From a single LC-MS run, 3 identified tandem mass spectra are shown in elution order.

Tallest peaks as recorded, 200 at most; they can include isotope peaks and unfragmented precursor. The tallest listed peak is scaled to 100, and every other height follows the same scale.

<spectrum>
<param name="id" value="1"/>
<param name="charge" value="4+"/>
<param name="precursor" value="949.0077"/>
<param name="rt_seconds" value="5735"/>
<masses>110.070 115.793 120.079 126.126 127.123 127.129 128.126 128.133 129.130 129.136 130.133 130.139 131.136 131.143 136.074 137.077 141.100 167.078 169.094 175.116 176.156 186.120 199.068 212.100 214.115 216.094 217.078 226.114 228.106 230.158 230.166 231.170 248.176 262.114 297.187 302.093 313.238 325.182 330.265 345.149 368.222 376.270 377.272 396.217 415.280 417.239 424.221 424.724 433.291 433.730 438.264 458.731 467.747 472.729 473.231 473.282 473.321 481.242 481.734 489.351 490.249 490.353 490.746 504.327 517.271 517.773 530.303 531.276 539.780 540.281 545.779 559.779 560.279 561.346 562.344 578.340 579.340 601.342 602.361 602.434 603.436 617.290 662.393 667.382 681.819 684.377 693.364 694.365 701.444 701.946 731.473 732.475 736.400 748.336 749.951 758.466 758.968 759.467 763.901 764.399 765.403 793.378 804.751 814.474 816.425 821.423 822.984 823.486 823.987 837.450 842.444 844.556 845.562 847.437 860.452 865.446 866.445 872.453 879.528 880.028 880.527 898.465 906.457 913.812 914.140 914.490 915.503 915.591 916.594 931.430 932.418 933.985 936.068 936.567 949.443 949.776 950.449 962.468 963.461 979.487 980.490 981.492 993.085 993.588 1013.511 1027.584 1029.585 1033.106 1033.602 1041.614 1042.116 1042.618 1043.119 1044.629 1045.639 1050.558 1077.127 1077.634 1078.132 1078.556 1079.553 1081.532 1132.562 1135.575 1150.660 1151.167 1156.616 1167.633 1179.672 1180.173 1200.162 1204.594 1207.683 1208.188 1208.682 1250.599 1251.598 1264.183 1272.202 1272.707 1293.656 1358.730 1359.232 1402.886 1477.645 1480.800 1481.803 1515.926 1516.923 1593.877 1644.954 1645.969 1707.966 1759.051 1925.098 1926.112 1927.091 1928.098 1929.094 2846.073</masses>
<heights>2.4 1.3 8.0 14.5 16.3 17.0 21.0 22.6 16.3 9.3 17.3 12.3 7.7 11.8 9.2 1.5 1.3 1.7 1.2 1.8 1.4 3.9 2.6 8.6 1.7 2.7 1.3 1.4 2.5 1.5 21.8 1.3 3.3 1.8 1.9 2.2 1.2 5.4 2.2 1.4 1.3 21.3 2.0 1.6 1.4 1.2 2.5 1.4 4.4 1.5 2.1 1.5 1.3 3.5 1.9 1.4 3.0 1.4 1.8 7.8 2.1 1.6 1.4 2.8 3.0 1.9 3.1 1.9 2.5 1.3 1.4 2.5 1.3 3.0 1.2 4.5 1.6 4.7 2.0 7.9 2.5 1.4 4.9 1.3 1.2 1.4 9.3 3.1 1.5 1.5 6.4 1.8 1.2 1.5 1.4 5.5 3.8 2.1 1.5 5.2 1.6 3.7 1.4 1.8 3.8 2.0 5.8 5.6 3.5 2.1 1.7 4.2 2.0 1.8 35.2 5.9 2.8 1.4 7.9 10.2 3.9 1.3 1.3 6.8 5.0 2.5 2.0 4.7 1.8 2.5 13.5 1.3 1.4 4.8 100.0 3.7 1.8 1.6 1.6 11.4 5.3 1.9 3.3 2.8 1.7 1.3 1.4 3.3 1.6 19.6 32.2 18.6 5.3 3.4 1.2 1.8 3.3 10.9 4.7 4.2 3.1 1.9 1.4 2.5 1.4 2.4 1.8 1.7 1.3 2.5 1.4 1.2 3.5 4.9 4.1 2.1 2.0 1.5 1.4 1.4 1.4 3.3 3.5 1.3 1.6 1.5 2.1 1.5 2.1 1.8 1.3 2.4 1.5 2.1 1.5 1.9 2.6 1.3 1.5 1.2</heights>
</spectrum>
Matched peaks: 376.270 y1+ +K(tmt) | 489.351 y2+ +L | 602.434 y3+ +L | 731.473 y4+ +E | 844.556 y5+ +L | 915.591 y6+ +A | 1044.629 y7+ +E | 701.444 y8++ +K(tmt) | 1515.926 y9+ +N | 758.466 y9++ | 1644.954 y10+ +E | 822.984 y10++ | 879.528 y11++ +L | 936.068 y12++ +I | 993.085 y13++ +N | 662.393 y13+++ | 1041.614 y14++ +P | 1077.127 y15++ +A | 1150.660 y16++ +F | 1207.683 y18++ +GG | 1272.202 y19++ +E | 578.340 b3+ +YGK(tmt) | 693.364 b4+ +D | 764.399 b5+ +A | 865.446 b6+ +T | 979.487 b7+ +N | 490.249 b7++ | 1078.556 b8+ +V | 539.780 b8++ | 1135.575 b9+ +G | 1250.599 b10+ +D | 749.951 y9-NH3++ | 814.474 y10-NH3++ | 1033.106 y14-NH3++ | 847.437 b6-H2O+ | 424.221 b6-H2O++ | 962.468 b7-NH3+ | 481.242 b7-H2O++ | 481.734 b7-NH3++ | 559.779 b9-NH3++ | 617.290 b10-NH3++ | 837.450 a6+ | 1050.558 a8+ | 262.114 GGF internal | 302.093 GDE internal | 325.182 PNI internal | 396.217 APNI internal | 438.264 PNIL internal | 530.303 GK(tmt)D internal | 601.342 ENK(tmt) internal | 120.079 imm(F) | 136.074 imm(Y) | 230.166 intact tag | 126.126 tag reporter | 127.123 tag reporter | 127.129 tag reporter | 128.126 tag reporter | 128.133 tag reporter | 129.130 tag reporter | 129.136 tag reporter | 130.133 tag reporter | 130.139 tag reporter | 131.136 tag reporter | 131.143 tag reporter | 137.077 imm(Y) 13C | 231.170 intact tag 13C | 377.272 y1+ 13C | 424.724 b6-H2O++ 13C | 490.353 y2+ 13C | 490.746 b7++ 13C | 540.281 b8++ 13C | 560.279 b9-NH3++ 13C | 579.340 b3+ 13C | 603.436 y3+ 13C | 694.365 b4+ 13C | 701.946 y8++ 13C | 732.475 y4+ 13C | 758.968 y9++ 13C | 759.467 y9++ 13C2 | 765.403 b5+ 13C | 823.486 y10++ 13C | 823.987 y10++ 13C2 | 845.562 y5+ 13C | 866.445 b6+ 13C | 880.028 y11++ 13C | 880.527 y11++ 13C2 | 916.594 y6+ 13C | 980.490 b7+ 13C | 981.492 b7+ 13C2 | 993.588 y13++ 13C | 1033.602 y14-NH3++ 13C | 1042.116 y14++ 13C | 1042.618 y14++ 13C2 | 1043.119 y14++ 13C3 | 1045.639 y7+ 13C | 1079.553 b8+ 13C | 1151.167 y16++ 13C | 1208.188 y18++ 13C | 1208.682 y18++ 13C2 | 1251.598 b10+ 13C | 1272.707 y19++ 13C | 1516.923 y9+ 13C | 1645.969 y10+ 13C
Peptide call: YGK(tmt)DATNVGDEGGFAPNILENK(tmt)EALELLK(tmt)
Certainty: almost certain
Modifications: a TMT 6/10/11-plex tag on K3, a TMT 6/10/11-plex tag on K22 and a TMT 6/10/11-plex tag on K29
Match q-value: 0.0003
Species: Mus musculus

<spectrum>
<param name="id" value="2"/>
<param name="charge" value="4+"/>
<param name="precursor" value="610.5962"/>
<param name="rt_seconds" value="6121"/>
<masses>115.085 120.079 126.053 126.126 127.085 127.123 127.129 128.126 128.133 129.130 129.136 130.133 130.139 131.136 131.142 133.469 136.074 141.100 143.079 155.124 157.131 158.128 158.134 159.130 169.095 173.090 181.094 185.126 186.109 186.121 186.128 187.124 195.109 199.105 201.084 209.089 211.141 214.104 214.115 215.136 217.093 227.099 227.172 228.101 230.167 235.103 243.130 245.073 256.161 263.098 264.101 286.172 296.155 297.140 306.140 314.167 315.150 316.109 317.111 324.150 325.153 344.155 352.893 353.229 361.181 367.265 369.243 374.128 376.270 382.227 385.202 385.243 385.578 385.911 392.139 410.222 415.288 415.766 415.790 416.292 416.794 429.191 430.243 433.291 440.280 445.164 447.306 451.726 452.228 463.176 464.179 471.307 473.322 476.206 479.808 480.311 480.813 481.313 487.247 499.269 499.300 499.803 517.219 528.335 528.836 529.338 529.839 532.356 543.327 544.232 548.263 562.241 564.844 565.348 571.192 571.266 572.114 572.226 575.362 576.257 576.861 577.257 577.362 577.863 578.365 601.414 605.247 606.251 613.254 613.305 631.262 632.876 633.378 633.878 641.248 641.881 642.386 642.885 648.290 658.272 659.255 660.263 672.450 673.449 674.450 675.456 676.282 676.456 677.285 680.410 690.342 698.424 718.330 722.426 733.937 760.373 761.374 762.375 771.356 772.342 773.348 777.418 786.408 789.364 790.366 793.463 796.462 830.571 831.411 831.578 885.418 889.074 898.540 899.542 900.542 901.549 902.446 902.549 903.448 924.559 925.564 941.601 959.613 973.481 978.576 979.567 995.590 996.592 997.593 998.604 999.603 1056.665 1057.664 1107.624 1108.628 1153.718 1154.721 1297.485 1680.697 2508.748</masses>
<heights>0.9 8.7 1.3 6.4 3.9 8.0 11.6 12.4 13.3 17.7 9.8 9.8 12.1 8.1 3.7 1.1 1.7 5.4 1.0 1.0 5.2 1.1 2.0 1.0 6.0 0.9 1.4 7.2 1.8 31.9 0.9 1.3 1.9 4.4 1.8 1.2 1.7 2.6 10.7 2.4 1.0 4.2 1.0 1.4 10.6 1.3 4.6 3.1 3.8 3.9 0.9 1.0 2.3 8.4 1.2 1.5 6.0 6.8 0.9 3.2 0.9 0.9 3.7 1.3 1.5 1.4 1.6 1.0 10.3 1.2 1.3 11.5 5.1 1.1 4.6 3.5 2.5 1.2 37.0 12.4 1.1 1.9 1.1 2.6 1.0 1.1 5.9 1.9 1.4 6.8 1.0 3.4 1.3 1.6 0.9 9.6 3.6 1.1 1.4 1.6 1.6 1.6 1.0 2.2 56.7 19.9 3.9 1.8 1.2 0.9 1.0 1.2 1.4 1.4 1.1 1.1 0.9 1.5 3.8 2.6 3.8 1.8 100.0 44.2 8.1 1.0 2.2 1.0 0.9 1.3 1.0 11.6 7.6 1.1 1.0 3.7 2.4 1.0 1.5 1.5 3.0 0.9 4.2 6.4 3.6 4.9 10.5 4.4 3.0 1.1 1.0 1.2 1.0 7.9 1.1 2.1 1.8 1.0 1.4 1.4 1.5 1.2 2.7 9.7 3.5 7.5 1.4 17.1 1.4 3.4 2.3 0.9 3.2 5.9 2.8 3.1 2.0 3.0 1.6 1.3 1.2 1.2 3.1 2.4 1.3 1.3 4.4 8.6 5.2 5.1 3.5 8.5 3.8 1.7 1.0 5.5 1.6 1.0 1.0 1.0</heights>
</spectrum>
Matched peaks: 376.270 y1+ +K(tmt) | 367.265 y2++ +K(tmt) | 830.571 y3+ +P | 415.790 y3++ | 959.613 y4+ +E | 480.311 y4++ | 1056.665 y5+ +P | 528.836 y5++ | 352.893 y5+++ | 1153.718 y6+ +P | 577.362 y6++ | 385.243 y6+++ | 641.881 y7++ +E | 698.424 y8++ +L | 733.937 y9++ +A | 214.115 b2+ +NV | 361.181 b3+ +F | 476.206 b4+ +D | 605.247 b5+ +E | 676.282 b6+ +A | 789.364 b7+ +I | 902.446 b8+ +L | 973.481 b9+ +A | 941.601 y4-H2O+ | 471.307 y4-H2O++ | 632.876 y7-H2O++ | 344.155 b3-NH3+ | 658.272 b6-H2O+ | 659.255 b6-NH3+ | 771.356 b7-H2O+ | 772.342 b7-NH3+ | 885.418 b8-NH3+ | 186.121 a2+ | 648.290 a6+ | 761.374 a7+ | 115.085 AA-CO internal | 143.079 AA internal | 157.131 AI-CO internal | 173.090 EA-CO internal | 185.126 AI internal | 195.109 PP internal | 199.105 EP-CO internal | 201.084 EA internal | 209.089 EP-H2O internal | 215.136 LE-CO internal | 227.099 EP internal | 227.172 IL internal | 235.103 FD-CO internal | 243.130 LE internal | 245.073 DE internal | 256.161 LAA internal | 263.098 FD internal | 296.155 EAI-H2O internal | 306.140 EPP-H2O internal | 314.167 EAI internal | 316.109 DEA internal | 324.150 EPP internal | 369.243 AILA internal | 374.128 FDE-H2O internal | 385.202 AALE internal | 392.139 FDE internal | 429.191 DEAI internal | 463.176 FDEA internal | 120.079 imm(F) | 230.167 intact tag | 126.126 tag reporter | 127.123 tag reporter | 127.129 tag reporter | 128.126 tag reporter | 128.133 tag reporter | 129.130 tag reporter | 129.136 tag reporter | 130.133 tag reporter | 130.139 tag reporter | 131.136 tag reporter | 131.142 tag reporter | 186.128 AI internal 13C | 187.124 a2+ 13C | 228.101 EP internal 13C | 264.101 FD internal 13C | 317.111 DEA internal 13C | 325.153 EPP internal 13C | 353.229 y5+++ 13C | 385.578 y6+++ 13C | 385.911 y6+++ 13C2 | 416.292 y3++ 13C | 416.794 y3++ 13C2 | 464.179 FDEA internal 13C | 480.813 y4++ 13C | 481.313 y4++ 13C2 | 529.338 y5++ 13C | 529.839 y5++ 13C2 | 577.863 y6++ 13C | 578.365 y6++ 13C2 | 606.251 b5+ 13C | 633.378 y7-H2O++ 13C | 633.878 y7-H2O++ 13C2 | 642.386 y7++ 13C | 642.885 y7++ 13C2 | 660.263 b6-NH3+ 13C | 677.285 b6+ 13C | 762.375 a7+ 13C | 790.366 b7+ 13C | 831.578 y3+ 13C | 903.448 b8+ 13C | 1057.664 y5+ 13C | 1154.721 y6+ 13C
Peptide call: NVFDEAILAALEPPEPK(tmt)K(tmt)
Certainty: almost certain
Modifications: a TMT 6/10/11-plex tag on K17 and a TMT 6/10/11-plex tag on K18
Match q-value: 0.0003
Species: Mus musculus

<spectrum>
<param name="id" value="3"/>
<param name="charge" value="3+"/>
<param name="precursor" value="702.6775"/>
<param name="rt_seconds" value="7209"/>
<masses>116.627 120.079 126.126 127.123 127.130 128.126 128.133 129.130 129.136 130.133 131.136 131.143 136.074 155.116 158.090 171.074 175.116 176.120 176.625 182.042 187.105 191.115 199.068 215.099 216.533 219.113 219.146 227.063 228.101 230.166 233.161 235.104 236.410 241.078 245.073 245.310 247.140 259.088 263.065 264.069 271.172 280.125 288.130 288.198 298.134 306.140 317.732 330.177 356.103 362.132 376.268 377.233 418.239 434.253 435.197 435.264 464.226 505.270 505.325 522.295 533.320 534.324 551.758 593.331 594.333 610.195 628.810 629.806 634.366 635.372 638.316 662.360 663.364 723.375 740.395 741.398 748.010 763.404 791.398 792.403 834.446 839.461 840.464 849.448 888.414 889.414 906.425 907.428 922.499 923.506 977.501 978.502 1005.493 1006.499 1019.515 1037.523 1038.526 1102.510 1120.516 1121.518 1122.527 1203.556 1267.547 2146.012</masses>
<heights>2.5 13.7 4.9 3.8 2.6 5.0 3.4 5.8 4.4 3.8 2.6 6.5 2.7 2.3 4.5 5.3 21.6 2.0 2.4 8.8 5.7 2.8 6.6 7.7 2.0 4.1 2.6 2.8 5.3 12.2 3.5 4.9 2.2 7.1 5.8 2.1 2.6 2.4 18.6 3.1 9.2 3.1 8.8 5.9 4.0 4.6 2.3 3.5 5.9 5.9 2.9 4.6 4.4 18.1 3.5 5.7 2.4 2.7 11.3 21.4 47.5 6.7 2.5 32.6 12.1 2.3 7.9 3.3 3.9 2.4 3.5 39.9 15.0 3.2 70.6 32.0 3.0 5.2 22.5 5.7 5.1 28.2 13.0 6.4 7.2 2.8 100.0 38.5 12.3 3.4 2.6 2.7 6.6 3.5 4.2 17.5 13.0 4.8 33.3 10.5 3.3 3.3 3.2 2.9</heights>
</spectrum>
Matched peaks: 175.116 y1+ +R | 288.198 y2+ +I | 435.264 y3+ +F | 522.295 y4+ +S | 593.331 y5+ +A | 740.395 y6+ +F | 839.461 y7+ +V | 377.233 b1+ +(tmt)-F | 434.253 b2+ +G | 533.320 b3+ +V | 662.360 b4+ +E | 791.398 b5+ +Q(deam) | 906.425 b6+ +D | 1005.493 b7+ +V | 1120.516 b8+ +D | 1267.547 b9+ +M(ox) | 158.090 y1-NH3+ | 271.172 y2-NH3+ | 418.239 y3-NH3+ | 505.270 y4-NH3+ | 723.375 y6-NH3+ | 922.499 y8-CH4SO+ | 1037.523 y9-CH4SO+ | 888.414 b6-H2O+ | 1102.510 b8-H2O+ | 1203.556 b9-CH4SO+ | 505.325 a3+ | 634.366 a4+ | 763.404 a5+ | 977.501 a7+ | 187.105 DV-CO internal | 215.099 DV internal | 219.146 VF-CO internal | 235.104 SF internal | 241.078 EQ(deam)-H2O internal | 245.073 Q(deam)D internal | 247.140 VF internal | 259.088 EQ(deam) internal | 263.065 DM(ox) internal | 288.130 FAS-H2O internal | 306.140 FAS internal | 362.132 VDM(ox) internal | 120.079 imm(F) | 230.166 intact tag | 126.126 tag reporter | 127.123 tag reporter | 127.130 tag reporter | 128.126 tag reporter | 128.133 tag reporter | 129.130 tag reporter | 129.136 tag reporter | 130.133 tag reporter | 131.136 tag reporter | 131.143 tag reporter | 176.120 y1+ 13C | 264.069 DM(ox) internal 13C | 534.324 b3+ 13C | 594.333 y5+ 13C | 635.372 a4+ 13C | 663.364 b4+ 13C | 741.398 y6+ 13C | 792.403 b5+ 13C | 840.464 y7+ 13C | 889.414 b6-H2O+ 13C | 907.428 b6+ 13C | 923.506 y8-CH4SO+ 13C | 978.502 a7+ 13C | 1006.499 b7+ 13C | 1038.526 y9-CH4SO+ 13C | 1121.518 b8+ 13C | 1122.527 b8+ 13C2
Peptide call: (tmt)-FGVEQ(deam)DVDM(ox)VFASFIR
Certainty: almost certain
Modifications: a TMT 6/10/11-plex tag on the N-terminus, deamidation on Q5 and oxidation on M9
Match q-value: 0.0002
Species: Mus musculus

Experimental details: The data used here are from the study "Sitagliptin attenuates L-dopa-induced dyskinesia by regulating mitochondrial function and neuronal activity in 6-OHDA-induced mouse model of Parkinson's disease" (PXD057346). Sample source (organism): Mus musculus. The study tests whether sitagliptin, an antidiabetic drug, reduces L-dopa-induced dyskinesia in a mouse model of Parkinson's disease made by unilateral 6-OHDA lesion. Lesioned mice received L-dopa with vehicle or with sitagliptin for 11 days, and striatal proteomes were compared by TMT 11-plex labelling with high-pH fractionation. Recorded for this sample: run type: fraction series; material: striatum; mixed conditions: vehicle + L-dopa and sitagliptin + L-dopa; fraction: fraction 01. Proteolysis: trypsin. Instrument used: Orbitrap Exploris 240. Fragmentation used: HCD.